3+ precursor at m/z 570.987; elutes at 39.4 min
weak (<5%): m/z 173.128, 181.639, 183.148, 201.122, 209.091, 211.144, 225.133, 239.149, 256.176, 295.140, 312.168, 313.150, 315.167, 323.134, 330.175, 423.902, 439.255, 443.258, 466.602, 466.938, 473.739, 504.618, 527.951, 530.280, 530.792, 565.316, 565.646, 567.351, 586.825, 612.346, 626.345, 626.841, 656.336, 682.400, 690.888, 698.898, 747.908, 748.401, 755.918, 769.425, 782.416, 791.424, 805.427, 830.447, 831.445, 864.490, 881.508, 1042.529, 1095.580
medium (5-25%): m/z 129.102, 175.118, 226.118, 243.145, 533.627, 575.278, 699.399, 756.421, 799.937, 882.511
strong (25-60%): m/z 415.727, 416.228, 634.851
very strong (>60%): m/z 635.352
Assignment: LSNKPLLDVRPSSER - 0.90
Mods: none; Monoisotopic mass: 1709.9424 Da; Matched intensity: 44%; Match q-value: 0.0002; Peptide ends: one end was not made by the enzyme; Order taken from the database: L1-S2, P5-D8, V9-R10, P11-E14
Annotation: 416.228 y7++ isotope | 415.727 y7++ | 634.851 y11++ | 175.118 y1 | 575.278 y5 | 881.508 b8 | 439.255 internal PLLD | 565.646 p-NH3+++ isotope | 201.122 b2 | 173.128 a2 | 698.898 y12++ | 330.175 internal SNK | 565.316 p-NH3+++ | 755.918 y13++ | 312.168 internal SNK-H2O | 443.258 b4 | 830.447 y7 | 315.167 b3

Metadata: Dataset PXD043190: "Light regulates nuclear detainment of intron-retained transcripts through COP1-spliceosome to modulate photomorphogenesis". Source organism: Arabidopsis thaliana. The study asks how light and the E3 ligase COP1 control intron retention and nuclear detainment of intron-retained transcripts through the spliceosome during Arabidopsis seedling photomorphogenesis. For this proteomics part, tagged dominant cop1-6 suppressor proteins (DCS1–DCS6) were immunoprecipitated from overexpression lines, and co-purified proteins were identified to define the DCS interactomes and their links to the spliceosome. Recorded for this sample: genotype: DCS2 overexpression (YFP tag); treatment: immunoprecipitation bait DCS2 (YFP tag). Cleavage enzyme: trypsin. Acquisition: HCD on Orbitrap Fusion.